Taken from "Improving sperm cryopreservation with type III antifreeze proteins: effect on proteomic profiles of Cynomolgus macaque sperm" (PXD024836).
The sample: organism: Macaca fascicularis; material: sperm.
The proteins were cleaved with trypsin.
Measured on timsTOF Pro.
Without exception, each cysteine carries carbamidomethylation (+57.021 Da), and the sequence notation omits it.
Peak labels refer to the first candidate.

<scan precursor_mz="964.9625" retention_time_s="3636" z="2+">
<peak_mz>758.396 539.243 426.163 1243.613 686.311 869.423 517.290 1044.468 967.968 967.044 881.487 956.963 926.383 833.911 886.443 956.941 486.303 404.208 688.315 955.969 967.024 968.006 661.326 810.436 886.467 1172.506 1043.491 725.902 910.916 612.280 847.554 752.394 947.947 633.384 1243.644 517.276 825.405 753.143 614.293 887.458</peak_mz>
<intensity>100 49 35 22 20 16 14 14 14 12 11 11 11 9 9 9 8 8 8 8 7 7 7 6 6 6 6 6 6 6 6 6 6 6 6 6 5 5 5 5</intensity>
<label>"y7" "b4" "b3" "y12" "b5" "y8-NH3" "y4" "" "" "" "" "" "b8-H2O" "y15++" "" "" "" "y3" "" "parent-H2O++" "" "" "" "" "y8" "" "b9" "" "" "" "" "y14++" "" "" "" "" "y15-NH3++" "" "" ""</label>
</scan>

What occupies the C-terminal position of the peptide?
Lysine [K].

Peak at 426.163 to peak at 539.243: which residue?
The two peaks differ by 113.080; this matches leucine or isoleucine (L/I), residue mass 113.084.

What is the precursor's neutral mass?
Computed: 1927.910 Da. Method: (m/z − 1.00728) × 2.

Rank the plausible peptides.
1) DFYLFGSNVQPGSIEQK (near certain, 99%)

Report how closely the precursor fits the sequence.
The m/z should be 964.9731 in theory, so the error is -11.0 ppm.